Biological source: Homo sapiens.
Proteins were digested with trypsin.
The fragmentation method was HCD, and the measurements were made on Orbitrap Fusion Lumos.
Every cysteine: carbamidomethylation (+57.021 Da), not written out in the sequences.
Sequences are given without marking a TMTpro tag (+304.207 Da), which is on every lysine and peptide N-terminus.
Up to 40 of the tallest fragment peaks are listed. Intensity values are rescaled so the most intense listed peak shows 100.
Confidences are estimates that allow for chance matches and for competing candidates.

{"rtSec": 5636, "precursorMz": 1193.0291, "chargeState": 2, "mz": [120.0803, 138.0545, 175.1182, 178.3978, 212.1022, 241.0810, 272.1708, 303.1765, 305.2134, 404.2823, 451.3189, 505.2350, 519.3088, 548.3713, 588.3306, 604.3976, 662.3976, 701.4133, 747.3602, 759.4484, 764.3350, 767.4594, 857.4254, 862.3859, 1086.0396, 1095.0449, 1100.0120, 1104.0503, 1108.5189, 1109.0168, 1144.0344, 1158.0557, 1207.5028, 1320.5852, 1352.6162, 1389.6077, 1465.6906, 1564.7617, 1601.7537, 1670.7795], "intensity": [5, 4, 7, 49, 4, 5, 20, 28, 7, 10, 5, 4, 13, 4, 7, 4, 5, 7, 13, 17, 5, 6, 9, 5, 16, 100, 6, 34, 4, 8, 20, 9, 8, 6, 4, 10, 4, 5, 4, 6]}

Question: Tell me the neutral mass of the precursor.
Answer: 2384.044 Da [(m/z − 1.00728) × 2].

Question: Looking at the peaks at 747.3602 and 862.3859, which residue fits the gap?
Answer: The residue mass of aspartate (D) is 115.0269, which matches the gap of 115.0257.

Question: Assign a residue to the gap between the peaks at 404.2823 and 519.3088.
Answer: The gap is 115.0265, which matches aspartate (D), residue mass 115.0269.

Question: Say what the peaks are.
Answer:
  175.1182 y1
  303.1765 y2
  505.2350 y4
  747.3602 y6
  862.3859 y7
  1207.5028 y10
  1320.5852 y11
  404.2823 b1
  519.3088 b2
  1389.6077 y12-H3PO4
  1601.7537 y14-H3PO4
  588.3306 b3-H3PO4
  701.4133 b4-H3PO4
  1144.0344 prec-H3PO4 2+
  305.2134 cleaved tag

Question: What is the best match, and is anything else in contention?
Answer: VDS[Phospho]LVS[Phospho]LSEEDLESDQR - high

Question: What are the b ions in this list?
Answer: b1 and b2.